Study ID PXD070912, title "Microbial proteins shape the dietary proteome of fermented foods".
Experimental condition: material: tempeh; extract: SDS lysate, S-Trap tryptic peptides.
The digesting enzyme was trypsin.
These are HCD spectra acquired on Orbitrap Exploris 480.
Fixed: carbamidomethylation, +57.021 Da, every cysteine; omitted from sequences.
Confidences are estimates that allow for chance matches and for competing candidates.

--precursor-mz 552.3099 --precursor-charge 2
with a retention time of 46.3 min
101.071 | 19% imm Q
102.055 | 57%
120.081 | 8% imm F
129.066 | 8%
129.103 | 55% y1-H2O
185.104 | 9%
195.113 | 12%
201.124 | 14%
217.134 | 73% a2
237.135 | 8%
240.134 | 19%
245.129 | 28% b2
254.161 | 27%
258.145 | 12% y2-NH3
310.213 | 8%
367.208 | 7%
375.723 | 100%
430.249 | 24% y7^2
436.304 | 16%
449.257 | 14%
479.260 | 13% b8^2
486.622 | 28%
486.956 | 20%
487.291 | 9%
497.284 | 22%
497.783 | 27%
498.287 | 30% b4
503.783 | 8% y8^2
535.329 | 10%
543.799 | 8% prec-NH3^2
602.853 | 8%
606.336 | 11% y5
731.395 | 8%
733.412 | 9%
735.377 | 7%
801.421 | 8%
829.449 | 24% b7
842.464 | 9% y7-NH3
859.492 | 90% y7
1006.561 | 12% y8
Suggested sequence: PFPRPPHQK [secure, 99%]
Mods: none; Chemical formula: C52H78N16O11; Monoisotopic mass: 1102.6036 Da; Mass error: +1.5 ppm; Matched intensity: 48%; Peptide ends: one end was not made by the enzyme; Residues whose order the peaks leave open: P3-R4, P5-H7